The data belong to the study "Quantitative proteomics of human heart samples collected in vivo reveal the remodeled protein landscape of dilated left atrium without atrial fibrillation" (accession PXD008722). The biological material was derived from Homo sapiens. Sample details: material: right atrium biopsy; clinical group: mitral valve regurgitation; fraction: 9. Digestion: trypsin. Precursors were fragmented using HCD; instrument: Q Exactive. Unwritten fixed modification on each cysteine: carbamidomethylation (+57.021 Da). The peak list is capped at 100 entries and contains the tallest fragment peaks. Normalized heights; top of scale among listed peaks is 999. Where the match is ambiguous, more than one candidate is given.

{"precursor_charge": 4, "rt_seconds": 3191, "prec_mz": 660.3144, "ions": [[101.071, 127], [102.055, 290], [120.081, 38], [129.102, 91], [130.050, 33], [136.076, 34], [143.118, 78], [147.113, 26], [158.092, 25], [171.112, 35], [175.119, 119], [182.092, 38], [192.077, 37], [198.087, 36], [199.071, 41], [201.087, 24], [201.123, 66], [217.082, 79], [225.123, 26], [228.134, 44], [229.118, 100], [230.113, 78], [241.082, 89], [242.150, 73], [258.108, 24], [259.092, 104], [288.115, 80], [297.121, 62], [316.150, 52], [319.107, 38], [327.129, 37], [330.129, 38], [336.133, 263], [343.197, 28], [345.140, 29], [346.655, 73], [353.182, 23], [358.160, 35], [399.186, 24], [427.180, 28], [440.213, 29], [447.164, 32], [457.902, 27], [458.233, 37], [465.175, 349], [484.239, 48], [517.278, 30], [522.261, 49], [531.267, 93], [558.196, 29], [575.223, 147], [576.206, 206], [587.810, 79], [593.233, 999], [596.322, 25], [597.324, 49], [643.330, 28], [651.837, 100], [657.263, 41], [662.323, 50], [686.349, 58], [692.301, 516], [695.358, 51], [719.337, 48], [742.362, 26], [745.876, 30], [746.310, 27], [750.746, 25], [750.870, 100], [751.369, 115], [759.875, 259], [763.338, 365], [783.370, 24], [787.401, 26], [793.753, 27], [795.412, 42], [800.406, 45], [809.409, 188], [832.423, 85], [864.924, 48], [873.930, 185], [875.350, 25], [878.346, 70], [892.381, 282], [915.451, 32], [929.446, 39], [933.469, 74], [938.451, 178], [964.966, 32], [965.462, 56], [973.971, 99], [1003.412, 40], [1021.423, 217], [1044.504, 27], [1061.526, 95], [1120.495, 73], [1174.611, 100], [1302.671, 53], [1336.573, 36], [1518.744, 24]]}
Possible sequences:
  KKMESDLTQLQSEVEEAVQ(deam)ECR: fairly high
Molecular formula: C107H180N30O43S2 | Calculated monoisotopic mass: 2637.2262 Da | Intensity explained: 82% | Protein match: Myosin-6 (MYH6, P13533) | Protein positions: 1730-1751 | Taxon: Homo sapiens | Neutral mass: 2637.228 Da | Stretches of unproven order: M3-E4, S5-D6, Q19-C21
Fragment assignments:
175.12 y1
593.23 y4
297.12 y4²⁺
692.30 y5
346.66 y5²⁺
763.34 y6
892.38 y7
1021.42 y8
1120.50 y9
1336.57 y11
129.10 b2²⁺
517.28 b4
719.34 b6
832.42 b7
933.47 b8
1061.53 b9
531.27 b9²⁺
1174.61 b10
587.81 b10²⁺
1302.67 b11
651.84 b11²⁺
695.36 b12²⁺
1518.74 b13
759.88 b13²⁺
809.41 b14²⁺
873.93 b15²⁺
938.45 b16²⁺
973.97 b17²⁺
158.09 y1-NH3
447.16 y3-NH3
575.22 y4-H2O
576.21 y4-NH3
288.12 y4-H2O²⁺
746.31 y6-NH3
875.35 y7-NH3
1003.41 y8-H2O
915.45 b8-H2O
458.23 b8-H2O²⁺
1044.50 b9-NH3
522.26 b9-H2O²⁺
643.33 b11-NH3²⁺
686.35 b12-H2O²⁺
750.87 b13-H2O²⁺
751.37 b13-NH3²⁺
800.41 b14-H2O²⁺
864.92 b15-H2O²⁺
929.45 b16-H2O²⁺
964.97 b17-H2O²⁺
965.46 b17-NH3²⁺
143.12 internal-AV-CO
171.11 internal-AV
199.07 internal-ES-H2O
201.09 internal-EA
201.12 internal-DL-CO
217.08 internal-ES
229.12 internal-DL
230.11 internal-TQ
241.08 internal-EE-H2O
242.15 internal-QL
259.09 internal-EE
316.15 internal-SDL
327.13 internal-QSE-H2O
330.13 internal-EEA
343.20 internal-LTQ
345.14 internal-QSE
358.16 internal-EVE
101.07 Q immonium
102.06 E immonium